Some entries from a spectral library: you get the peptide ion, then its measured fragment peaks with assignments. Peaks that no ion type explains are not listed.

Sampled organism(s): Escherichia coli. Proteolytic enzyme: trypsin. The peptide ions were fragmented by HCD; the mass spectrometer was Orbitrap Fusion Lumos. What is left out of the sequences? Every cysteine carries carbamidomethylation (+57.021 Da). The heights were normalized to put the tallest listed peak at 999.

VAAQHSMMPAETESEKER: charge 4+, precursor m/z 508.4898
171.113	249	b2
175.120	50	y1
392.524	366	y10^3
428.695	77	b8^2
439.716	104	y7^2
504.237	104	y8^2
539.757	83	y9^2
554.582	176	y14^3
579.277	53	y10-H2O^2
588.283	912	y10^2
620.947	890	y16^3
644.627	999	y17^3
648.334	96	y5
653.803	109	y11^2
719.325	51	y12^2
725.342	198	b7
762.840	68	y13^2
763.341	78	y13^2 M+1
777.376	82	y6
831.370	160	y14^2
856.382	114	b8
878.424	131	y7
1007.466	113	y8
1078.501	50	y9
1079.506	57	y9 M+1
1175.555	66	y10
Confidence: secure, 99%